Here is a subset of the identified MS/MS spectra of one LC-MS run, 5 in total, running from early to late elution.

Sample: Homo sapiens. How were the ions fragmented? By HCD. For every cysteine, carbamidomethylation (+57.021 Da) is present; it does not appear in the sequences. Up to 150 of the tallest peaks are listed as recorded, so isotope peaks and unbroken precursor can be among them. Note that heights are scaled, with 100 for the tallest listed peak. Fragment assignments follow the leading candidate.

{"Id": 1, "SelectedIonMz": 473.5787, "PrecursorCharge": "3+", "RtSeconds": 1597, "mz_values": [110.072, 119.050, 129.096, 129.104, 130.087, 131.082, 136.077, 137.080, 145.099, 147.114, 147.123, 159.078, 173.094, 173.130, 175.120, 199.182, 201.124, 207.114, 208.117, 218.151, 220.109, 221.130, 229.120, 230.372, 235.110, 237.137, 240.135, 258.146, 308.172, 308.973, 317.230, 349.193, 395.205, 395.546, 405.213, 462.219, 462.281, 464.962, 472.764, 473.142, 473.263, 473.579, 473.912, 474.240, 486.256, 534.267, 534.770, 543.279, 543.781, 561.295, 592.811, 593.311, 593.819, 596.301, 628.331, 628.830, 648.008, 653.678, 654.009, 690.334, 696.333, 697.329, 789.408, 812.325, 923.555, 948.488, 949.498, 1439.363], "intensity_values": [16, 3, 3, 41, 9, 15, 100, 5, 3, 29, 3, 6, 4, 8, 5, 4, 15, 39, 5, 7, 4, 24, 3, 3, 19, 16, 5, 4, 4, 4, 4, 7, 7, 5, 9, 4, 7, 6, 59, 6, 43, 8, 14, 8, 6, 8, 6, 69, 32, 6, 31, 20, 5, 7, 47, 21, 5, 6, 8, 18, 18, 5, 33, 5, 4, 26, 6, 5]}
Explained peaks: 110.072 -> H immonium | 129.104 -> y1-H2O+ | 130.087 -> y1-NH3+ | 136.077 -> Y immonium | 137.080 -> Y immonium iso1 | 147.114 -> y1+ | 201.124 -> y2-NH3+ | 207.114 -> a2+ | 208.117 -> a2+ iso1 | 218.151 -> y2+ | 235.110 -> b2+ | 237.137 -> int. VH | 308.172 -> int. AVH | 349.193 -> y3+ | 395.546 -> y10+++ | 462.281 -> y4+ | 473.579 -> precursor+++ | 473.912 -> precursor+++ iso1 | 486.256 -> int. EDKL | 534.267 -> y9-H2O++ | 534.770 -> y9-H2O++ iso1 | 543.279 -> y9++ | 543.781 -> y9++ iso1 | 592.811 -> y10++ | 593.311 -> y10++ iso1 | 628.331 -> y11++ | 628.830 -> y11++ iso1 | 812.325 -> b7-NH3+ | 948.488 -> y8+ | 949.498 -> y8+ iso1
Best hit: YAVHNEDKLMAK [secure]
Monoisotopic mass: 1417.7024 Da | Protein's organism: Homo sapiens | Precursor neutral mass: 1417.714 Da

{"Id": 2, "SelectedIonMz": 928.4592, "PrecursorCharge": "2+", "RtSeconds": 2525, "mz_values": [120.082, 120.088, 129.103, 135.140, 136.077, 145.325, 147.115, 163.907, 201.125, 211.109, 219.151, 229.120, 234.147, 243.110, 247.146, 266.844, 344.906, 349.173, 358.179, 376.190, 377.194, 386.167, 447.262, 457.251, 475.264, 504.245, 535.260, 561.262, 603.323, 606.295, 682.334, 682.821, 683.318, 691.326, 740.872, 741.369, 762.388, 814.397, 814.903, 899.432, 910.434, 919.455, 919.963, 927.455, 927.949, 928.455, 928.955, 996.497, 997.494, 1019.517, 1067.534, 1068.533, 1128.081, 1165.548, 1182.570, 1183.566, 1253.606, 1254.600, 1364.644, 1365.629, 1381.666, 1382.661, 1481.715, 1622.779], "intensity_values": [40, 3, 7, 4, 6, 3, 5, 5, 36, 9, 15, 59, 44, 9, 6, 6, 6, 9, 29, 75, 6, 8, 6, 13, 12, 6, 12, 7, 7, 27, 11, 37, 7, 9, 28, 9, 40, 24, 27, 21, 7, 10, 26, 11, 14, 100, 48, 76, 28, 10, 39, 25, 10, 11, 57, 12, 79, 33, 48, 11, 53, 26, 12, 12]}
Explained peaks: 120.082 -> F immonium | 129.103 -> y1-H2O+ | 147.115 -> y1+ | 201.125 -> a2+ | 211.109 -> b2-H2O+ | 219.151 -> int. VF-CO | 229.120 -> b2+ | 234.147 -> y2+ | 247.146 -> int. VF | 349.173 -> y3+ | 358.179 -> b3-H2O+ | 376.190 -> b3+ | 377.194 -> b3+ iso1 | 447.262 -> a4+ | 457.251 -> b4-H2O+ | 475.264 -> b4+ | 535.260 -> y4+ | 603.323 -> b5+ | 606.295 -> y5+ | 682.334 -> y13-H2O++ | 682.821 -> y13-NH3++ | 683.318 -> y13-NH3++ iso1 | 691.326 -> y13++ | 740.872 -> y14++ | 741.369 -> y14++ iso1 | 762.388 -> y7+ | 814.397 -> y15++ | 814.903 -> y15++ iso1 | 899.432 -> y8+ | 919.455 -> precursor-H2O++ | 919.963 -> precursor-NH3++ | 996.497 -> y9+ | 997.494 -> y9+ iso1 | 1067.534 -> y10+ | 1068.533 -> y10+ iso1 | 1165.548 -> y11-NH3+ | 1182.570 -> y11+ | 1183.566 -> y11+ iso1 | 1253.606 -> y12+ | 1254.600 -> y12+ iso1 | 1364.644 -> y13-NH3+ | 1381.666 -> y13+ | 1382.661 -> y13+ iso1 | 1622.779 -> b15+
Best hit: EVFVQADAPHGVAWDSK [secure]
Monoisotopic mass: 1854.8901 Da | Protein's organism: Homo sapiens | Precursor neutral mass: 1854.904 Da

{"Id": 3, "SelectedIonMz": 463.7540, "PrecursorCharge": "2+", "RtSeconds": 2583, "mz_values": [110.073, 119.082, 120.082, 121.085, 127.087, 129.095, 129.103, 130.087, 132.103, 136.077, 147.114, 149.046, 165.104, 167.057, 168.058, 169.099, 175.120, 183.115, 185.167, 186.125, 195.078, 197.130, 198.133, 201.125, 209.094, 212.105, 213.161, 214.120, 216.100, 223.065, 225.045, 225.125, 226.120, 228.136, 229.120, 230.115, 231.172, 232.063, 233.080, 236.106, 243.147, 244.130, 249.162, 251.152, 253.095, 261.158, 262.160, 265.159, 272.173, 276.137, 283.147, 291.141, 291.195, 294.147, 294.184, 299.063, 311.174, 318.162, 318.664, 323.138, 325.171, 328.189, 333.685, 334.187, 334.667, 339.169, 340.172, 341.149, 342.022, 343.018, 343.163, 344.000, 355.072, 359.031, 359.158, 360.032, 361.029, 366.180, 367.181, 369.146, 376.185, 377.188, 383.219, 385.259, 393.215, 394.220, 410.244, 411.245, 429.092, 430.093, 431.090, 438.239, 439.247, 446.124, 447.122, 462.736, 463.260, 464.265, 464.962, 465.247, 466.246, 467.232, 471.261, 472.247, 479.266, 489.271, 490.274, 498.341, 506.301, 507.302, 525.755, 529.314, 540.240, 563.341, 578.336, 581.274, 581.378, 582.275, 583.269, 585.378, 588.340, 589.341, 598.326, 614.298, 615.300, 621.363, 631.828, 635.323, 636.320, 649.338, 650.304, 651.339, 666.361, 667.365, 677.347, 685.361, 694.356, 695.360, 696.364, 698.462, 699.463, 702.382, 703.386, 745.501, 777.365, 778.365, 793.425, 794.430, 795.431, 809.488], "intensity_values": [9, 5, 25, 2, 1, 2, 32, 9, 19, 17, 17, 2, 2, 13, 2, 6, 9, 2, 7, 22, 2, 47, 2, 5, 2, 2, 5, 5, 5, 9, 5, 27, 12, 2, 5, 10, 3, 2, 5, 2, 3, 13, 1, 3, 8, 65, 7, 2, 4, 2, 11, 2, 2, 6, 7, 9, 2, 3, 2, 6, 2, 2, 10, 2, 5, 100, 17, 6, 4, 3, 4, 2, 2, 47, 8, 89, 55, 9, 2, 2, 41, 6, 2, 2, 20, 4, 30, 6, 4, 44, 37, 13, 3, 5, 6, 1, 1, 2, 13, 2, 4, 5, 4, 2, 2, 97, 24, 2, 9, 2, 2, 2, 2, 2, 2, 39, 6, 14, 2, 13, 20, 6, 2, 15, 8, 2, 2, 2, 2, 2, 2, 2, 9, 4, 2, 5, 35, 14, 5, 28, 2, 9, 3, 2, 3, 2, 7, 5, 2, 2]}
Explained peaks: 129.103 -> y1-H2O+ | 130.087 -> y1-NH3+ | 147.114 -> y1+ | 197.130 -> a2+ | 198.133 -> a2+ iso1 | 225.125 -> b2+ | 243.147 -> y2-H2O+ | 244.130 -> y2-NH3+ | 261.158 -> y2+ | 262.160 -> y2+ iso1 | 311.174 -> a3+ | 328.189 -> int. VLD | 339.169 -> b3+ | 340.172 -> b3+ iso1 | 343.163 -> int. LDN | 359.158 -> y3-NH3+ | 376.185 -> y3+ | 377.188 -> y3+ iso1 | 410.244 -> a4+ | 411.245 -> a4+ iso1 | 438.239 -> b4+ | 471.261 -> y4-H2O+ | 472.247 -> y4-NH3+ | 489.271 -> y4+ | 490.274 -> y4+ iso1 | 588.340 -> y5+ | 589.341 -> y5+ iso1 | 685.361 -> y6-NH3+ | 702.382 -> y6+ | 703.386 -> y6+ iso1
Best hit: (pyro)-QLNVLDNK [secure]
Monoisotopic mass: 925.4869 Da | Precursor neutral mass: 925.493 Da

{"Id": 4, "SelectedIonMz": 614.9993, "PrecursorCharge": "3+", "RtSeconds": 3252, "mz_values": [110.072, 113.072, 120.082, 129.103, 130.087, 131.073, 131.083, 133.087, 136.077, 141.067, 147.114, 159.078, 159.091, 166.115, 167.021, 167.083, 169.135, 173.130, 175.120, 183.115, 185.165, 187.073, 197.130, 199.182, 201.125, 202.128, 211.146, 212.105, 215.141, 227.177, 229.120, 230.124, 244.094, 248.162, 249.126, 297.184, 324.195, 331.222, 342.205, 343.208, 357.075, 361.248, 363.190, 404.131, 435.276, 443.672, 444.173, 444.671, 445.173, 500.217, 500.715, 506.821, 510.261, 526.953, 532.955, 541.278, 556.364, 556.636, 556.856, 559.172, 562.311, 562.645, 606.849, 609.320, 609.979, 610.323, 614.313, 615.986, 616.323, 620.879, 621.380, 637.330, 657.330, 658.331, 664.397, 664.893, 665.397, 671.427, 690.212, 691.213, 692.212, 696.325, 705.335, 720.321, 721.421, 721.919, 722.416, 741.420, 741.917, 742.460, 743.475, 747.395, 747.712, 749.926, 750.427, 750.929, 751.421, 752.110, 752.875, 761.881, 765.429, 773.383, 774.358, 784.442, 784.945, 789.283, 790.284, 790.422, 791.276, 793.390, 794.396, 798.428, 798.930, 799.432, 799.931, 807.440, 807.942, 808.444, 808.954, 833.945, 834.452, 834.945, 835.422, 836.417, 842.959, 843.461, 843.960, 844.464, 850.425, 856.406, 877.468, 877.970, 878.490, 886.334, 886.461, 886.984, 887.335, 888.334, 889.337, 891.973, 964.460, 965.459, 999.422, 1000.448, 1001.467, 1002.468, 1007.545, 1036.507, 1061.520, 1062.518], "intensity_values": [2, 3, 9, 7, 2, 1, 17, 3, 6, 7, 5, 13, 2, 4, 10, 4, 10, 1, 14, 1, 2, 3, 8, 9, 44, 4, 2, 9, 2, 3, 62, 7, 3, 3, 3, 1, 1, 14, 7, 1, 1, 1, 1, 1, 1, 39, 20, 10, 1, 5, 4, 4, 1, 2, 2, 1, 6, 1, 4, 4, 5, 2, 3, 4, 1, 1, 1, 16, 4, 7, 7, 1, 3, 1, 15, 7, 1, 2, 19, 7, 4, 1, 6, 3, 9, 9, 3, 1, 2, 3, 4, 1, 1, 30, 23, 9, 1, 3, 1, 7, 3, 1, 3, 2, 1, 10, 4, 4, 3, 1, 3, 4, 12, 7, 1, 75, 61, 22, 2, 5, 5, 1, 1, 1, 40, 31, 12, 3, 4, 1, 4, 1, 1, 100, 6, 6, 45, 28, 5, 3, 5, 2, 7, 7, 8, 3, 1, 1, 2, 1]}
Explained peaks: 131.083 -> a2+ | 141.067 -> b2-H2O+ | 159.078 -> b2+ | 166.115 -> y2++ | 175.120 -> y1+ | 212.105 -> b3-H2O+ | 244.094 -> int. AN(deam)G | 331.222 -> y2+ | 342.205 -> int. LLD | 343.208 -> int. LLD iso1 | 506.821 -> y8++ | 562.311 -> y15+++ | 562.645 -> y15+++ iso1 | 609.320 -> precursor-NH3+++ | 620.879 -> y10++ | 621.380 -> y10++ iso1 | 664.397 -> y11++ | 664.893 -> y11++ iso1 | 665.397 -> y11++ iso2 | 721.421 -> y12++ | 721.919 -> y12++ iso1 | 722.416 -> y12++ iso2 | 741.420 -> y13-NH3++ | 741.917 -> y13-NH3++ iso1 | 749.926 -> y13++ | 750.427 -> y13++ iso1 | 750.929 -> y13++ iso2 | 798.428 -> y14-H2O++ | 798.930 -> y14-NH3++ | 799.432 -> y14-NH3++ iso1 | 799.931 -> y14-NH3++ iso2 | 807.440 -> y14++ | 807.942 -> y14++ iso1 | 808.444 -> y14++ iso2 | 842.959 -> y15++ | 843.461 -> y15++ iso1 | 843.960 -> y15++ iso2 | 844.464 -> y15++ iso3 | 877.468 -> y16-H2O++ | 877.970 -> y16-H2O++ iso1
Best hit: ASAN(deam)GNSEVVQLLLDRR [secure]
Monoisotopic mass: 1841.9595 Da | Precursor neutral mass: 1841.976 Da

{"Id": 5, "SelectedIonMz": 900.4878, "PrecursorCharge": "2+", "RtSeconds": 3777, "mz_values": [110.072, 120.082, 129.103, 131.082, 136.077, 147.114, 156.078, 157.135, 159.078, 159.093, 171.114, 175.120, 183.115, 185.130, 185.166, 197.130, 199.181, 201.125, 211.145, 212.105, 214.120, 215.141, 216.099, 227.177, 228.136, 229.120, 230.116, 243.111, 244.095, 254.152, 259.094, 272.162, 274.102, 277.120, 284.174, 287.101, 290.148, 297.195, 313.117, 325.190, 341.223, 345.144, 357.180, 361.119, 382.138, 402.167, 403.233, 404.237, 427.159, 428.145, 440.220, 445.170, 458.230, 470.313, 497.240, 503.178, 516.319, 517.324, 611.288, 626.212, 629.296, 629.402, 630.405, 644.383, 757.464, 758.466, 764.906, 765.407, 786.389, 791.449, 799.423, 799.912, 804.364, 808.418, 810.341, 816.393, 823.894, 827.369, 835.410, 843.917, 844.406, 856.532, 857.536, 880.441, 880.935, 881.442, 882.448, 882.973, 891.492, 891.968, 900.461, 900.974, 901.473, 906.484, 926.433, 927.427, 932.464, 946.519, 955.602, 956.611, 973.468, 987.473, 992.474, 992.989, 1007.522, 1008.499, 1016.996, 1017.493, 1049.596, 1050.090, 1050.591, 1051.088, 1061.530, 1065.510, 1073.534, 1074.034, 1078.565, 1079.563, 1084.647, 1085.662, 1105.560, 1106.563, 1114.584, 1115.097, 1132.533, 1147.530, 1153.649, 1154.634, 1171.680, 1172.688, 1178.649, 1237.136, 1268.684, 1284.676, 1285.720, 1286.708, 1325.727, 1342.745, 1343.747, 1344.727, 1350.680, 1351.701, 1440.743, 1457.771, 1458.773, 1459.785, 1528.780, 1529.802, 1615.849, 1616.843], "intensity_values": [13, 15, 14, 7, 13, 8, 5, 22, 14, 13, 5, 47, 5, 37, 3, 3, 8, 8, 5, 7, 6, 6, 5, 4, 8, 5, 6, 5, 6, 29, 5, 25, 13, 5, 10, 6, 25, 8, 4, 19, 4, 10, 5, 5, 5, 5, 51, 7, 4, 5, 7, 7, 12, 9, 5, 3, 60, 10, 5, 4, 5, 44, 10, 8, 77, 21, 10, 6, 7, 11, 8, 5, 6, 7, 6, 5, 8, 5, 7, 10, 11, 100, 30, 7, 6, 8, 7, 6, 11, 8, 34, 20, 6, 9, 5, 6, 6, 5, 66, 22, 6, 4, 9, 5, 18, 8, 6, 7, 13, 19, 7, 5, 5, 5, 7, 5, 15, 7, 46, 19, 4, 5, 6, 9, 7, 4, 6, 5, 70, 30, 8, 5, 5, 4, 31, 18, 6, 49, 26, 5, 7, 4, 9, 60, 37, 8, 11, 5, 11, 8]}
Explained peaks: 157.135 -> a2+ | 175.120 -> y1+ | 185.130 -> b2+ | 212.105 -> int. ASA-H2O | 230.116 -> int. ASA | 244.095 -> int. AN(deam)G | 254.152 -> b3-H2O+ | 272.162 -> b3+ | 287.101 -> int. N(deam)GN | 290.148 -> y2+ | 325.190 -> b4-H2O+ | 345.144 -> int. ASAN(deam) | 403.233 -> y3+ | 404.237 -> y3+ iso1 | 440.220 -> b5-H2O+ | 458.230 -> b5+ | 497.240 -> b6-H2O+ | 516.319 -> y4+ | 517.324 -> y4+ iso1 | 611.288 -> b7-H2O+ | 629.296 -> b7+ | 629.402 -> y5+ | 630.405 -> y5+ iso1 | 799.423 -> y15-H2O++ | 827.369 -> b9-H2O+ | 891.492 -> precursor-H2O++ | 926.433 -> b10-H2O+ | 927.427 -> b10-NH3+ | 1284.676 -> b13+ | 1615.849 -> y15+ | 1616.843 -> y15+ iso1
Best hit: LASAN(deam)GNSEVVKLLLDR [probable]
Monoisotopic mass: 1798.9789 Da | Precursor neutral mass: 1798.961 Da